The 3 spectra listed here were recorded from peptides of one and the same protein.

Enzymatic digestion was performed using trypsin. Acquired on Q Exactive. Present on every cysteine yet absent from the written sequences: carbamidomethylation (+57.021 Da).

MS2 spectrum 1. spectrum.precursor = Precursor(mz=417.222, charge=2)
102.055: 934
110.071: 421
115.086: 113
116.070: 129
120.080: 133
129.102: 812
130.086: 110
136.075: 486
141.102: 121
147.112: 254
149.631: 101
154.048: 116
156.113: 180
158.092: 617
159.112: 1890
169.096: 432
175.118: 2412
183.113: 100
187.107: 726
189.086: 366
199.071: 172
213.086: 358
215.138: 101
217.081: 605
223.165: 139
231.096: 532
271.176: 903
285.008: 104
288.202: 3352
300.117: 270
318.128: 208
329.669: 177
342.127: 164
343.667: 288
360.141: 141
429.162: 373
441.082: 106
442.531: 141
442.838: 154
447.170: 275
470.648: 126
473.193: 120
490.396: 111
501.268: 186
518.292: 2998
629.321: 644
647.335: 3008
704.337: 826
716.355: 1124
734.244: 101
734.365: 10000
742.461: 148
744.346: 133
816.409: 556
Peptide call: VSETEIR
Match confidence: confident
Fragment matches: 734.365 y6 | 288.202 y2 | 647.335 y5 | 518.292 y4 | 175.118 y1 | 159.112 a2 | 716.355 y6-H2O | 102.055 immonium E | 271.176 y2-NH3 | 187.107 b2 | 629.321 y5-H2O | 158.092 y1-NH3 | 217.081 internal SE | 231.096 internal ET | 169.096 b2-H2O | 189.086 internal SE-CO | 213.086 internal ET-H2O | 447.170 internal SETE | 300.117 internal SET-H2O | 318.128 internal SET | 501.268 y4-NH3 | 199.071 internal SE-H2O | 342.127 internal ETE-H2O | 360.141 internal ETE

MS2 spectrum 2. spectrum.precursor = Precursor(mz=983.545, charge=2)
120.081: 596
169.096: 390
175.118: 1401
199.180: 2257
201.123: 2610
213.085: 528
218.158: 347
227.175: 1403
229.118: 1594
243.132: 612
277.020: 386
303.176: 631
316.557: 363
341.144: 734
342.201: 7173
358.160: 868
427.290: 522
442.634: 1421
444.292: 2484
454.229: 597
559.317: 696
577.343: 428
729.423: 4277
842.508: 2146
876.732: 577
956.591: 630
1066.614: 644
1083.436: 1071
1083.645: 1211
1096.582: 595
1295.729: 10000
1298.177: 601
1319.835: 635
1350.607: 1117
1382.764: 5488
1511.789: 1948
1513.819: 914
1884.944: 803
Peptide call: ILDIESPDQLIGLDVVAR
Match confidence: confident
Fragment matches: 1295.729 y12 | 342.201 b3 | 1382.764 y13 | 729.423 y7 | 201.123 internal LD-CO | 444.292 y4 | 199.180 a2 | 842.508 y8 | 1511.789 y14 | 229.118 internal LD | 227.175 b2 | 175.118 y1 | 1083.645 y10 | 358.160 internal DIE | 341.144 internal PDQ | 559.317 y5 | 1066.614 y10-NH3 | 243.132 internal IE | 454.229 internal PDQL | 213.085 internal PD

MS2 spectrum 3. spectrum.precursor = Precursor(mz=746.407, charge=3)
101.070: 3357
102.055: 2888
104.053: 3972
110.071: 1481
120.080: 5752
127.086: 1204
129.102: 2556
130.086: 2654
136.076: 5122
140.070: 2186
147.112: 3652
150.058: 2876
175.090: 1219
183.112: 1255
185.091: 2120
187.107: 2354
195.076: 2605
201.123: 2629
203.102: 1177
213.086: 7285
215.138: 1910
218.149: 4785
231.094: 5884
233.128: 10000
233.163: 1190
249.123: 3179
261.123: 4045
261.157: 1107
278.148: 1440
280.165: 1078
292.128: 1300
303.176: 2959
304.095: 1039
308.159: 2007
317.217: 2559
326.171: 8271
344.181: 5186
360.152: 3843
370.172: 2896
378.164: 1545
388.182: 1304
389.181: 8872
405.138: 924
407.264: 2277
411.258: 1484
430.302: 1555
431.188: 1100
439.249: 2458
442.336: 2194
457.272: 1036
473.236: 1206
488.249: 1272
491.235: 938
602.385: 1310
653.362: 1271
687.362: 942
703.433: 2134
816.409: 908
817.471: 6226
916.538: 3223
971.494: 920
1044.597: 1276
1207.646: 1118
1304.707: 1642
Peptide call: ETIIFTEVPYQVNTTALVAK
Match confidence: confident
Fragment matches: 233.128 internal PY-CO | 389.181 internal PYQ | 326.171 b3-H2O | 213.086 b2-H2O | 817.471 y8 | 231.094 b2 | 120.080 immonium F | 344.181 b3 | 136.076 immonium Y | 218.149 y2 | 261.123 internal PY | 360.152 internal FTE-H2O | 147.112 y1 | 101.070 immonium Q | 916.538 y9 | 249.123 internal FT | 102.055 a1 | 130.086 y1-NH3 | 201.123 y2-NH3 | 317.217 y3 | 129.102 y1-H2O | 439.249 b4-H2O | 703.433 y7 | 215.138 internal TI | 1304.707 y12 | 430.302 y4 | 378.164 internal FTE | 602.385 y6 | 388.182 internal NTTA | 292.128 internal YQ | 1044.597 y10 | 488.249 internal VPYQ | 233.163 internal IF-CO | 203.102 a2 | 1207.646 y11 | 261.157 internal IF | 457.272 b4 | 687.362 b6-H2O | 816.409 b7-H2O

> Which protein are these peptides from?
DNA gyrase subunit A (gyrA, A0AA87NPH2, Treponema medium).

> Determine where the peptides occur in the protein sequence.
ETIIFTEVPYQVNTTALVAK (260-279), VSETEIR (677-683), ILDIESPDQLIGLDVVAR (794-811).

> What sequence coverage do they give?
45 of 838 residues (5%).